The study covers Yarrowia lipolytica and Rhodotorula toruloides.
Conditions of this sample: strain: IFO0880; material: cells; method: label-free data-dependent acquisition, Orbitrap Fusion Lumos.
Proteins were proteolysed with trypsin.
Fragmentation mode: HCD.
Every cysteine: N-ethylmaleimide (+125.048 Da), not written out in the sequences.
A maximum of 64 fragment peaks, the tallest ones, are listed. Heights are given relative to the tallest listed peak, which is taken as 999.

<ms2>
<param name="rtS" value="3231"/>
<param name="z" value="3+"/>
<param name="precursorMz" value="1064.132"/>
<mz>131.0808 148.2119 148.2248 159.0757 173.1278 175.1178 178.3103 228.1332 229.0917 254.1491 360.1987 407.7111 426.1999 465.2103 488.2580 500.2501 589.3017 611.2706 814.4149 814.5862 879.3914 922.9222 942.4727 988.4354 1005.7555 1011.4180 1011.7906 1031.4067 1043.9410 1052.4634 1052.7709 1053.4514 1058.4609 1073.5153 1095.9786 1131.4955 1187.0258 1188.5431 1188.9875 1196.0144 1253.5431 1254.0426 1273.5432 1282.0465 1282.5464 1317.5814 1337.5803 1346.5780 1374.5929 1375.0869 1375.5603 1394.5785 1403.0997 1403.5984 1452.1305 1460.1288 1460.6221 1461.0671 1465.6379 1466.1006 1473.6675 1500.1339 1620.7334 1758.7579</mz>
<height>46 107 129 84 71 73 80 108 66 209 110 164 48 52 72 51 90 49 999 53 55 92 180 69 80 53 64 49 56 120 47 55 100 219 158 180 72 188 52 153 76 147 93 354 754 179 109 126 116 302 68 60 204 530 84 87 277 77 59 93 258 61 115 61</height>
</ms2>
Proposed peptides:
#1 ASLNGGQGDEASQMSHFGVEDMQPQTQGQR, probability 99%
Theoretical neutral mass: 3189.3840 Da
Intensity explained: 86%
Backbone bonds with an ion: 25 of 29
Protein: Uncharacterized protein (FGENESH: predicted gene_1.381, A0A0K3C7R3)
Protein's organism: Rhodotorula toruloides
Order taken from the database: A1-S2, G18-V19, P24-Q25, G28-Q29
What each peak is:
a2 131.08
b2 159.08
y1 175.12
internal LN 228.13
internal NGG 229.09
b3-H2O 254.15
y3 360.20
y7 2+ 407.71
b5-NH3 426.20
y4 488.26
b6 500.25
y5 589.30
b7-NH3 611.27
y7 814.41
y15 2+ 879.39
y16 2+ 922.92
y8 942.47
y17 2+ 988.44
y18-NH3 2+ 1043.94
y18 2+ 1052.46
precursor-NH3 3+ 1058.46
y9 1073.52
y19 2+ 1095.98
y20 2+ 1131.50
y21-H2O 2+ 1187.03
y10 1188.54
b23 2+ 1188.99
y21 2+ 1196.01
y22 2+ 1253.54
y22 2+ M+1 1254.04
y23-NH3 2+ 1273.54
y23 2+ 1282.05
y23 2+ M+1 1282.55
y11 1317.58
y24-NH3 2+ 1337.58
b14 1346.58
y25 2+ 1374.59
y25 2+ M+1 1375.09
y26-NH3 2+ 1394.58
y26 2+ 1403.10
y26 2+ M+1 1403.60
y27 2+ 1460.13
y27 2+ M+1 1460.62
y13 1473.67
b29-NH3 2+ 1500.13
y14 1620.73